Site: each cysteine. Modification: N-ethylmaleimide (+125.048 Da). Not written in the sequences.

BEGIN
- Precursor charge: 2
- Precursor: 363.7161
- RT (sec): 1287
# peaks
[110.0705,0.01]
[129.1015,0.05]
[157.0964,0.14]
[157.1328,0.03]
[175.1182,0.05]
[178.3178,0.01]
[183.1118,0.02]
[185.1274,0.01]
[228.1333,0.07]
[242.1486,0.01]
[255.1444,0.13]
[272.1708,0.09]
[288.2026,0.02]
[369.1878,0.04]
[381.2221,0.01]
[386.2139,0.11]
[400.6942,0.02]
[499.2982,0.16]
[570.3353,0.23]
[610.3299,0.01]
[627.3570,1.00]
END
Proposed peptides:
1. VGALNPR | 0.99
PTMs: none | Monoisotopic mass: 725.4184 Da | Precursor mass error: -1.1 ppm | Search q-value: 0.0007 | Residues the ladder does not order: none
Annotated peaks: a2 = 129.1015, b2 = 157.0964, internal AL-CO = 157.1328, y1 = 175.1182, internal AL = 185.1274, b3 = 228.1333, internal GAL = 242.1486, y2-NH3 = 255.1444, y2 = 272.1708, y3-NH3 = 369.1878, y3 = 386.2139, y4 = 499.2982, y5 = 570.3353, y6-NH3 = 610.3299, y6 = 627.3570

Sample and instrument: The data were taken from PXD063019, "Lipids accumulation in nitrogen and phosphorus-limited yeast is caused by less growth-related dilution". Species in the dataset: Yarrowia lipolytica and Rhodotorula toruloides. Recorded for this sample: strain: IFO0880; material: cells; method: label-free data-dependent acquisition, Orbitrap Fusion Lumos. The proteins underwent trypsin digestion. For these spectra the fragmentation method was HCD.